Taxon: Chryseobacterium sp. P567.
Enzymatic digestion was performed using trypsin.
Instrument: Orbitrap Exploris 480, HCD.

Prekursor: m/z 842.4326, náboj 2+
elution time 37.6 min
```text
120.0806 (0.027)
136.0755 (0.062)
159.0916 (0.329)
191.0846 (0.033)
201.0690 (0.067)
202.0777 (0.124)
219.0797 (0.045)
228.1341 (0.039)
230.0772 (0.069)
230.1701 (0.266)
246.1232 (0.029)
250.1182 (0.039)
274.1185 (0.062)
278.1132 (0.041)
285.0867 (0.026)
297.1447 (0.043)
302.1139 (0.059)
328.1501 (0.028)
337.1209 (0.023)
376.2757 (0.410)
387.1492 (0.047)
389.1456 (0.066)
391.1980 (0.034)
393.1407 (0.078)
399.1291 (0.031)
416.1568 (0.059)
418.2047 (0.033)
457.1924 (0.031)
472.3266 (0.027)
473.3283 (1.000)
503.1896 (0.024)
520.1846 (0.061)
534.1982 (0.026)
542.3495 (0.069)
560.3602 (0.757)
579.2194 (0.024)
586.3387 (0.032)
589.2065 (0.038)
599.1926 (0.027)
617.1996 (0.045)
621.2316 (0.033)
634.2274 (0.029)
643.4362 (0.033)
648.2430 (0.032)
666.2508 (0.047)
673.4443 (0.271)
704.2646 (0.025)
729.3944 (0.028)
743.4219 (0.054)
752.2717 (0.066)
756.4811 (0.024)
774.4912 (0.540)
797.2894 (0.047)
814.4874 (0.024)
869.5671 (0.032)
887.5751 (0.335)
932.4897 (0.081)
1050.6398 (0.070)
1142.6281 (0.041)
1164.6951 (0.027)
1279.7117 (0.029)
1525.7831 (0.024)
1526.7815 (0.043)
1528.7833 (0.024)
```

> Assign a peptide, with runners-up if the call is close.
MSWDNYLTISPK[TMT6plex], probability 99%

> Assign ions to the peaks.
473.3283: y2, 560.3602: y3, 774.4912: y5, 376.2757: y1, 887.5751: y6, 159.0916: imm W, 673.4443: y4, 230.1701: whole tag, 393.1407: internal DNY, 1050.6398: y7, 230.0772: internal DN, 542.3495: y3-18, 201.0690: b2-18, 389.1456: internal SWD, 136.0755: imm Y, 274.1185: internal SW, 520.1846: b4, 302.1139: internal WD, 416.1568: internal WDN, 797.2894: b6, 387.1492: b3-18, 617.1996: b5-17, 219.0797: b2, 278.1132: internal NY, 250.1182: internal NY-28, 391.1980: internal NYL, 191.0846: a2, 869.5671: y6-18, 246.1232: internal SW-28, 1279.7117: y9, 634.2274: b5, 579.2194: internal WDNY, 756.4811: y5-18, 503.1896: internal SWDN